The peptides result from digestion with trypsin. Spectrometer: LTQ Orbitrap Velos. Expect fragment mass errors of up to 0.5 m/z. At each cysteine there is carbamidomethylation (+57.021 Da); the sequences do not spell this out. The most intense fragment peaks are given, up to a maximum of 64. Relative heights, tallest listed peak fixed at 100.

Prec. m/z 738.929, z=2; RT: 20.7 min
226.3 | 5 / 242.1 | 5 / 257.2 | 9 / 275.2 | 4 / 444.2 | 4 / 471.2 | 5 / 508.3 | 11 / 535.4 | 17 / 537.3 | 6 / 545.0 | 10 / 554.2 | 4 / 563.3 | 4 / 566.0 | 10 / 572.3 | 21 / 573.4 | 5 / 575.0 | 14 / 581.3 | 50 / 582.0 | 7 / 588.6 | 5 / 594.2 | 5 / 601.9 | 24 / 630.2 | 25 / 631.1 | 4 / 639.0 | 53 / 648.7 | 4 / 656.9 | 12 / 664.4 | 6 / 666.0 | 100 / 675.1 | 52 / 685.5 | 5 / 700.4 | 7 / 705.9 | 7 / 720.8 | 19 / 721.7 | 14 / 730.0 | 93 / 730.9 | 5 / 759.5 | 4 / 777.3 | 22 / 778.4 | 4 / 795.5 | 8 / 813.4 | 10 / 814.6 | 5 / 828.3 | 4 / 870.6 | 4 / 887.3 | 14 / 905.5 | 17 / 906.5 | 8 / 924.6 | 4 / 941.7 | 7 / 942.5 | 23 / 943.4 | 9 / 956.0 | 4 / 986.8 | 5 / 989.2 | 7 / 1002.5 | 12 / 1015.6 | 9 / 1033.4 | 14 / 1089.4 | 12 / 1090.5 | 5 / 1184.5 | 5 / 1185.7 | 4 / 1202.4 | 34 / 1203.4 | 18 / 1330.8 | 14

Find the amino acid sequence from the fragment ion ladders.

Neutral precursor mass: 1475.843 Da, from m/z 738.929 at charge 2+.

Reading from the C-terminal end, the y series starts at water plus a proton (19.018):
y2 275.2: +256.2 = maybe K/Q + K/Q
y4 535.4: +260.2 = a gap (could be E + M, or F + L/I, or L/I + M(+15.99), or P + Y, in either order)
y5 664.4: +129.0 = E
y6 777.3: +112.9 = L/I
y7 905.5: +128.2 = K/Q
y8 1033.4: +127.9 = K/Q
Last y -> MH+ (whole peptide): 443.5 = a stretch that the mass alone does not identify

The b ions, taken from the N-terminus, build up from a proton (1.007):
b? 444.2: +443.2 = a stretch that the mass alone does not identify
b? 700.4: +256.2 = maybe K/Q + K/Q
b? 813.4: +113.0 = L/I
b? 942.5: +129.1 = E
b? 1089.4: +146.9 = F
b? 1202.4: +113.0 = L/I
b? 1330.8: +128.4 = K/Q
Subtracting water and the last b ion from MH+: 128.0 = K/Q

Sequence with mass gaps: <gap 443.2>(K/Q)(K/Q)LEFL(K/Q)(K/Q). L stands for leucine or isoleucine, which have the same mass.

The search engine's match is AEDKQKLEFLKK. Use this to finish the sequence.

- AEDK: calculated 443.202, observed 443.2
Peptide mass: 1475.835 Da (calculated).

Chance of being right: 99%
Labelled peaks: 275.2 = y2, 535.4 = y4, 664.4 = y5, 777.3 = y6, 905.5 = y7, 1033.4 = y8, 581.3 = y9²⁺, 639.0 = y10²⁺, 444.2 = b4, 700.4 = b6, 813.4 = b7, 942.5 = b8, 1089.4 = b9, 1202.4 = b10, 601.9 = b10²⁺, 1330.8 = b11, 666.0 = b11²⁺, 257.2 = y2-H2O, 759.5 = y6-H2O, 1015.6 = y8-H2O, 508.3 = y8-H2O²⁺, 554.2 = b5-H2O, 795.5 = b7-H2O, 1184.5 = b10-H2O, 572.3 = b5 or y9-H2O²⁺, 730.0 = precursor-H2O²⁺, 778.4 = y6 M+1, 814.6 = b7 M+1, 906.5 = y7 M+1, 943.4 = b8 M+1, 1090.5 = b9 M+1, 1203.4 = b10 M+1